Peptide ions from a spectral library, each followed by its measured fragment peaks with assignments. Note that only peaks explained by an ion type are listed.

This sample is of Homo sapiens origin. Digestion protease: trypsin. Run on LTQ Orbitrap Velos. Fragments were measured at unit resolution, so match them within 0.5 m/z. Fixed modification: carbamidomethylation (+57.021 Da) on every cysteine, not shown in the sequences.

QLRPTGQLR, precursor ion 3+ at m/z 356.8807
(175.14,164) <y1>
(208.79,75) <y3^2>
(224.20,84) <b2-H2O>
(237.32,87) <y4^2>
(242.22,76) <b2>
(288.29,723) <y2>
(318.50,219) <b6-H2O^2>
(327.14,182) <b6^2 or y6-H2O^2>
(382.47,689) <b7-H2O^2>
(414.53,999) <y7^2>
(416.45,469) <y3>
(439.05,252) <b8-H2O^2>
(456.36,291) <y4-NH3>
(471.04,424) <y8^2>
(473.43,655) <y4>
(474.41,109) <y4 iso1>
(574.46,152) <y5>
(575.55,34) <y5 iso1>
(653.54,70) <b6>
(671.63,68) <y6>
Assignment confidence: 0.99

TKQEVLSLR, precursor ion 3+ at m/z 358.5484
(175.13,182) <y1>
(213.16,233) <b2-NH3>
(230.26,83) <b2>
(244.53,256) <b4^2 or y4^2>
(293.85,421) <b5^2>
(375.37,999) <y3>
(376.42,118) <y3 iso1>
(487.24,336) <b4 or y8^2>
(488.40,976) <y4>
(489.38,309) <y4 iso1>
(586.42,273) <b5>
Assignment confidence: 0.99

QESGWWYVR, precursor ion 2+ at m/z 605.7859
(175.18,37) <y1>
(240.11,76) <b2-H2O>
(257.24,16) <y2-NH3>
(258.16,29) <b2>
(274.23,60) <y2>
(327.30,29) <b3-H2O>
(384.35,44) <b4-H2O>
(385.26,45) <b4-NH3>
(437.35,508) <y3>
(438.43,53) <y3 iso1>
(570.27,86) <b5-H2O>
(571.26,300) <b5-NH3>
(572.33,86) <b5-NH3 iso1>
(623.43,999) <y4>
(624.41,223) <y4 iso1>
(756.31,52) <b6-H2O>
(757.39,184) <b6-NH3>
(758.35,77) <b6-NH3 iso1>
(809.54,109) <y5>
(810.59,48) <y5 iso1>
(866.57,142) <y6>
(867.53,47) <y6 iso1>
(919.53,56) <b7-H2O>
(920.49,60) <b7-NH3>
(921.51,36) <b7-NH3 iso1>
(953.59,533) <y7>
(954.63,226) <y7 iso1>
(1018.56,73) <b8-H2O>
(1082.60,15) <y8>
Assignment confidence: 0.99